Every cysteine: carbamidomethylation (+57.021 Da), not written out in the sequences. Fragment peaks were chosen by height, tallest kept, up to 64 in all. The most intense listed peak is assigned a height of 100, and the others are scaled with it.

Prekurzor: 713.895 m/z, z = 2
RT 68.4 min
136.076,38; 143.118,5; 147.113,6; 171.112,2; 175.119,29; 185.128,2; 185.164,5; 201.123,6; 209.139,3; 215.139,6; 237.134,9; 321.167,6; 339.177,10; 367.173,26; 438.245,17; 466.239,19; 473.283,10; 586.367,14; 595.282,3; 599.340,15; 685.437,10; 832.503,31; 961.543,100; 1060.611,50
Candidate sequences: {"AGTHVEFVLAQVR": "very strong, 99%"}
Molecular formula: C64H103N19O18; Calculated monoisotopic mass: 1425.7728 Da; Share of listed intensity explained: 83%; Cleavages seen: 8 of 12; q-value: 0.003; Observed mass: 1425.775 Da
Ion assignments:
* 961.543 = y8
* 1060.611 = y9
* 832.503 = y7
* 175.119 = y1
* 367.173 = b4
* 466.239 = b5
* 438.245 = a5
* 599.340 = y10^2
* 586.367 = y5
* 339.177 = a4
* 473.283 = y4
* 685.437 = y6
* 237.134 = internal-HV
* 209.139 = internal-HV-CO
* 595.282 = b6
* 185.128 = internal-LA

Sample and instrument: The protease used was trypsin. These spectra were measured on Q Exactive.